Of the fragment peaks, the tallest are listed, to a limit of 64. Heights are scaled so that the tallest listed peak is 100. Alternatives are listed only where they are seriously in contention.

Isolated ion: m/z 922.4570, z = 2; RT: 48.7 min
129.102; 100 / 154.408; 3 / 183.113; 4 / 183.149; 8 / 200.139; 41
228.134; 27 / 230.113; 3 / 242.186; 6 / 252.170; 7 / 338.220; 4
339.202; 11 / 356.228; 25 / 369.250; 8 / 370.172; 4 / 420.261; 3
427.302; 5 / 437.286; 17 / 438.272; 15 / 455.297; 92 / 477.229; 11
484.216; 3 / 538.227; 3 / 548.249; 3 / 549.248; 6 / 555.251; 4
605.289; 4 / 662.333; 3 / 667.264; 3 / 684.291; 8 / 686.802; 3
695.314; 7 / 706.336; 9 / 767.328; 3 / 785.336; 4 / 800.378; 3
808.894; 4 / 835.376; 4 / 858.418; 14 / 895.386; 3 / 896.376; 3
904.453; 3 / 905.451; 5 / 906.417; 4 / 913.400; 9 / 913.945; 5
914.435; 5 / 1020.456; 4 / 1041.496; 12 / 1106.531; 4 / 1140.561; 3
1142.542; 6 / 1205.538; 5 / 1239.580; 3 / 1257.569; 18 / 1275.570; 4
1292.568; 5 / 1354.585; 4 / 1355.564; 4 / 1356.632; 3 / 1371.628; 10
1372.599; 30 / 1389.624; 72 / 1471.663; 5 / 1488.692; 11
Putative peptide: NLKVPSGQNAETQKTDN (confidence 99%)
Calculated monoisotopic mass: 1842.9072 Da
Explained intensity: 61%
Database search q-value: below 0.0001
Organism: Mus musculus
Fragment ions:
129.102; 100 n/a / 154.408; 3 n/a / 183.113; 4 n/a / 183.149; 8 n/a / 200.139; 41 a2
228.134; 27 b2 / 230.113; 3 int(TQ) / 242.186; 6 int(LK) / 252.170; 7 n/a / 338.220; 4 b3-H2O
339.202; 11 b3-NH3 / 356.228; 25 b3 / 369.250; 8 n/a / 370.172; 4 int(PSGQ) / 420.261; 3 n/a
427.302; 5 a4 / 437.286; 17 b4-H2O / 438.272; 15 b4-NH3 / 455.297; 92 b4 / 477.229; 11 y4
484.216; 3 int(PSGQN) / 538.227; 3 n/a / 548.249; 3 n/a / 549.248; 6 n/a / 555.251; 4 int(PSGQNA)
605.289; 4 y5 / 662.333; 3 n/a / 667.264; 3 n/a / 684.291; 8 n/a / 686.802; 3 y13-NH3 2+
695.314; 7 y13 2+ / 706.336; 9 y6 / 767.328; 3 n/a / 785.336; 4 n/a / 800.378; 3 y15-NH3 2+
808.894; 4 y15 2+ / 835.376; 4 y7 / 858.418; 14 n/a / 895.386; 3 n/a / 896.376; 3 n/a
904.453; 3 n/a / 905.451; 5 n/a / 906.417; 4 y8 / 913.400; 9 n/a / 913.945; 5 precursor-NH3 2+
914.435; 5 n/a / 1020.456; 4 y9 / 1041.496; 12 n/a / 1106.531; 4 n/a / 1140.561; 3 n/a
1142.542; 6 n/a / 1205.538; 5 y11 / 1239.580; 3 n/a / 1257.569; 18 n/a / 1275.570; 4 n/a
1292.568; 5 y12 / 1354.585; 4 n/a / 1355.564; 4 n/a / 1356.632; 3 n/a / 1371.628; 10 n/a
1372.599; 30 y13-NH3 / 1389.624; 72 y13 / 1471.663; 5 y14-NH3 / 1488.692; 11 y14

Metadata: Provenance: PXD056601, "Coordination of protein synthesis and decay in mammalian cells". Sample origin: Mus musculus. For digestion, trypsin was used. Fragmentation: HCD; instrument: Orbitrap Exploris 480.